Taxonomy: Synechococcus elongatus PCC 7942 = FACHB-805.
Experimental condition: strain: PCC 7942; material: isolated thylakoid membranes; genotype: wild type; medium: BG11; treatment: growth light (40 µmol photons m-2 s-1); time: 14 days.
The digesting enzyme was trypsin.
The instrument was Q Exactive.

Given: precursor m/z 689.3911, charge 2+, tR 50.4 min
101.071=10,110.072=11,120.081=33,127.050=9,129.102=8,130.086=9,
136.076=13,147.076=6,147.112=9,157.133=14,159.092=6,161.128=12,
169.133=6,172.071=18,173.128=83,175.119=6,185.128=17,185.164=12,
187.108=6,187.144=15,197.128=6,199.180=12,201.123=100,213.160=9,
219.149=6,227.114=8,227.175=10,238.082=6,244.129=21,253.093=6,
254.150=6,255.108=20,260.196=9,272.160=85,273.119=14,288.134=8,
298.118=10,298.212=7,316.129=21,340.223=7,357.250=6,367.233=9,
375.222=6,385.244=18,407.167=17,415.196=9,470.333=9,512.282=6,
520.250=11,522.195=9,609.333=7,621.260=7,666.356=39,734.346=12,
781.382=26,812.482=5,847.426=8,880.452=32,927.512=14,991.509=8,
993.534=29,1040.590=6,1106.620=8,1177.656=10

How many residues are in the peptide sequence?
Residues: 13.

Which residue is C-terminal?
Lysine (K)

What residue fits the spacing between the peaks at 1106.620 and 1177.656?
The difference is 71.036, which corresponds to alanine (A), residue mass 71.037.

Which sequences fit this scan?
SLALLVDGPHDLK
Certainty: 0.99

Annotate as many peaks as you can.
110.072 immonium H | 129.102 y1-H2O+ | 130.086 y1-NH3+ | 147.112 y1+ | 157.133 int. LA-CO | 173.128 a2+ | 185.128 int. LA | 185.164 int. LV-CO | 199.180 int. LL-CO | 201.123 b2+ | 213.160 int. LV | 227.175 int. LL | 253.093 int. HD | 254.150 b3-H2O+ | 260.196 y2+ | 272.160 b3+ | 298.212 int. LAL | 357.250 a4+ | 367.233 b4-H2O+ | 375.222 y3+ | 385.244 b4+ | 407.167 int. DGPH | 512.282 y4+ | 609.333 y5+ | 666.356 y6+ | 781.382 y7+ | 880.452 y8+ | 993.534 y9+ | 1106.620 y10+ | 1177.656 y11+